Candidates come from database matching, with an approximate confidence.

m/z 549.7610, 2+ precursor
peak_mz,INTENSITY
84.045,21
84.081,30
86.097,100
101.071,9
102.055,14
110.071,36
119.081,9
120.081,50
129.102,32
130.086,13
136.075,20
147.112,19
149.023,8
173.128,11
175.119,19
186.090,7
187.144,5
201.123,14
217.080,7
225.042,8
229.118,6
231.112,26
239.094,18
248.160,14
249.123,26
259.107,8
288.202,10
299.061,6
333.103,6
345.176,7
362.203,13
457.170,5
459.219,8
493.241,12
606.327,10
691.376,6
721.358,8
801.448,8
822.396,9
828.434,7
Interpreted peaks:
147.112 y1 +K
248.160 y2 +T
362.203 y3 +N
493.241 y4 +M
606.327 y5 +L
721.358 y6 +D
822.396 y7 +T
129.102 y1-H2O
130.086 y1-NH3
345.176 y3-NH3
259.107 b2-H2O
102.055 a1
249.123 a2
201.123 internal-DL-CO
217.080 internal-TD
229.118 internal-DL
84.045 E-H2O immonium
84.081 K-NH3 immonium
86.097 L/I immonium
120.081 F immonium
Rank 1: EFTDLMNTK, 99%
Mods: none | Backbone bonds with an ion: 7 of 8 | Order not shown by the fragments: E1-F2

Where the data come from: Derived from Schistosoma mansoni. Cleaved with trypsin.